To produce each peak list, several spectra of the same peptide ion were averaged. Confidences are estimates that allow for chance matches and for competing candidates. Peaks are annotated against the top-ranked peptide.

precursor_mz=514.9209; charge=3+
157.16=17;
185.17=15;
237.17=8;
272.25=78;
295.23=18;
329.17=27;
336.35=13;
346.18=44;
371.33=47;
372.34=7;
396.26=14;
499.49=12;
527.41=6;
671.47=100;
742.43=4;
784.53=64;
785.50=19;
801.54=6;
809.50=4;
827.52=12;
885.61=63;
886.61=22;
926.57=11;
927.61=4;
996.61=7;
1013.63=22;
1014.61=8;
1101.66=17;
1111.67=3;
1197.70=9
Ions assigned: 272.25 = y2 | 371.33 = y3 | 671.47 = y5 | 336.35 = y5^2 | 784.53 = y6 | 885.61 = y7 | 1013.63 = y8 | 1197.70 = y10 | 346.18 = b3 | 157.16 = y1-H2O | 996.61 = y8-NH3 | 329.17 = b3-NH3 | 742.43 = b7-NH3 | 372.34 = y3 M+1 | 785.50 = y6 M+1 | 886.61 = y7 M+1 | 1014.61 = y8 M+1
What it could be:
- C[+57.0215]GQPSQTLYHVPR	0.99
Modifications: carbamidomethylation on C1
Formula: C66H103N21O20S
Stretches of unproven order: C1-Q3, P4-S5, Y9-H10, P12-R13

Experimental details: Organism: Zea mays. Fragmentation: HCD. Fragment m/z values are accurate only to about 0.5.